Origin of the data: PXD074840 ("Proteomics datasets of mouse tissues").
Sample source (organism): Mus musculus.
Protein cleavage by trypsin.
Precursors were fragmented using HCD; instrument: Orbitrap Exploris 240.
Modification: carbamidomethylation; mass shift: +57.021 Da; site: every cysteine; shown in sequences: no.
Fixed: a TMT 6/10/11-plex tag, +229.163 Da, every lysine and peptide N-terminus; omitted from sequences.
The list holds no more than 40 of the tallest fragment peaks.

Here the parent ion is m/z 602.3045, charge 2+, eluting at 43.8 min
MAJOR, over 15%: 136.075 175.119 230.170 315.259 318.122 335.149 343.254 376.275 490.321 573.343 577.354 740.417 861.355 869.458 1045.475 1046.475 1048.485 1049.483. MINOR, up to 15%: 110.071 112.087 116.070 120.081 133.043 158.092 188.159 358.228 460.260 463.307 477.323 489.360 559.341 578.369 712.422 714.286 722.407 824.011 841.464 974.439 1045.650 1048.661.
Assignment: IFSYECR
Assignment confidence: high, 99%
Modifications: only the fixed ones
Theoretical neutral mass: 1202.5957 Da
Error: -1.0 ppm
Matched intensity: 64%
Organism: Mus musculus
Neutral mass: 1202.594 Da
Annotation: {"whole tag": 230.17, "y2": 335.15, "y1": 175.12, "b3": 577.35, "y6": 861.36, "b1": 343.25, "a1": 315.26, "b5": 869.46, "immonium Y": 136.08, "b4": 740.42, "y2-NH3": 318.12, "b2": 490.32, "a4": 712.42, "immonium C(cam)": 133.04, "y1-NH3": 158.09, "immonium R-NH3": 112.09, "y5": 714.29, "a5": 841.46, "immonium F": 120.08, "b3-H2O": 559.34, "b4-H2O": 722.41}